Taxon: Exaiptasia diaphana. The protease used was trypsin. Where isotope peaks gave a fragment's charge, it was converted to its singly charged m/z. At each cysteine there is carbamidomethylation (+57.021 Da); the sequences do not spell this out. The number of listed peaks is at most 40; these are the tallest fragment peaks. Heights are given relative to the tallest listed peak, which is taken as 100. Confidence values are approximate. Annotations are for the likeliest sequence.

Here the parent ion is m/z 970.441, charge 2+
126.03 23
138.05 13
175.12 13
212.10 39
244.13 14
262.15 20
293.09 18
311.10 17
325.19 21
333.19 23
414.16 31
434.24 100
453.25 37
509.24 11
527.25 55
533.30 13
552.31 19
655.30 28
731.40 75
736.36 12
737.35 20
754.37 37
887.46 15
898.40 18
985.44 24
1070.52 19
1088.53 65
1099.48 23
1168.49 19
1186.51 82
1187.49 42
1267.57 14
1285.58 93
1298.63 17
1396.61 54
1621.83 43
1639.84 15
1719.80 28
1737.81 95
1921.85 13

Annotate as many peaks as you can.
y1 (175.12) | int. PN (212.10) | y2 (262.15) | int. PNL (325.19) | y3 (333.19) | b4 (414.16) | y4 (434.24) | int. PNLQ (453.25) | b5-H2O (509.24) | b5 (527.25) | y5 (533.30) | int. PNLQV (552.31) | b6 (655.30) | y7 (731.40) | b7-H2O (736.36) | b7-NH3 (737.35) | b7 (754.37) | y9-H3PO4 (887.46) | y8 (898.40) | y9 (985.44) | y11-H3PO4 (1088.53) | y10 (1099.48) | y11-H2O (1168.49) | y11 (1186.51) | y12-H2O (1267.57) | y12 (1285.58) | y13-NH3 (1396.61) | y16-H3PO4 (1639.84) | y16-H2O (1719.80) | y16 (1737.81)

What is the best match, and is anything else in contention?
DSPNLQVSNSS[Phospho]PTVTASR (confidence 0.98)

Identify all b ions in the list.
b4, b5, b6 and b7.

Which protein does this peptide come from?
Arf-GAP domain-containing protein (A0A913XCK8), residues 155 to 172.

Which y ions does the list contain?
y1, y2, y3, y4, y5, y7, y8, y9, y10, y11, y12 and y16.